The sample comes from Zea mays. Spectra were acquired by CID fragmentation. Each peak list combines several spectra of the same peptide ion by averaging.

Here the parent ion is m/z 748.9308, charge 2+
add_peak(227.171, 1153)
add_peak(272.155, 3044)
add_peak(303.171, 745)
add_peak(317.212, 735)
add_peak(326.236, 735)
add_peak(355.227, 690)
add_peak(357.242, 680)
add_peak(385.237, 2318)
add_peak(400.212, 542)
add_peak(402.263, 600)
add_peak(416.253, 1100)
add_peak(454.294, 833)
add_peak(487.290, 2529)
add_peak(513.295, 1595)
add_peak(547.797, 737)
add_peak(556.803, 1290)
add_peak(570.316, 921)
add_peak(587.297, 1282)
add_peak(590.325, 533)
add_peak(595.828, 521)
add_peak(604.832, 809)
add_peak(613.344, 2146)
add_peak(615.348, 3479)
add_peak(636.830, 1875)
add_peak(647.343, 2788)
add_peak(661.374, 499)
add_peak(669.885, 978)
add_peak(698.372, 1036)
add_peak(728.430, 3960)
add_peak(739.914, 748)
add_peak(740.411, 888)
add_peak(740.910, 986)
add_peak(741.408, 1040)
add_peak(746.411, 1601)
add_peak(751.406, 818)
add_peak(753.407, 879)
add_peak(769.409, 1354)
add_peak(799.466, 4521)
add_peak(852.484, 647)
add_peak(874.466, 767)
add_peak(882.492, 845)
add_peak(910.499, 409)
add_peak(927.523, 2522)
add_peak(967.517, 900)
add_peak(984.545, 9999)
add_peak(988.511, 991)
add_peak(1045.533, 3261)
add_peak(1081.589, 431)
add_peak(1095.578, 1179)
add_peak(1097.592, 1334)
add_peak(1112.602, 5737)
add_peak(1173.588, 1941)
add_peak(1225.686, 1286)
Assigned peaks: y2 +QR (303.171); y3 +L (416.253); y4 +A (487.290); y5 +Q (615.348); y6 +L (728.430); y7 +A (799.466); y8 +Q (927.523); y9 +G (984.545); y10 +Q (1112.602); y10^2+ (556.803); y11 +L (1225.686); y11^2+ (613.344); y12^2+ +L (669.885); b3 +SAL (272.155); b4 +L (385.237); b5 +Q (513.295); b6 +G (570.316); b7 +Q (698.372); b8 +A (769.409); b9 +L (882.492); b11 +QA (1081.589); y8-17 (910.499); y9-17 (967.517); y10-17 (1095.578); y11-17^2+ (604.832); y12-17^2+ (661.374); a4 (357.242); a8 (741.408); precursor-18^2+ (739.914); precursor-17^2+ (740.411); LL internal (227.171); LLQ internal (355.227); precursor-17^2+ 13C (740.910)
Top candidate: SALLQGQALQALQR
Estimated probability: 99%
Mods: none; Formula: C64H113N21O20; Bonds covered: 11 of 13; Order not shown by the fragments: S1-A2, Q13-R14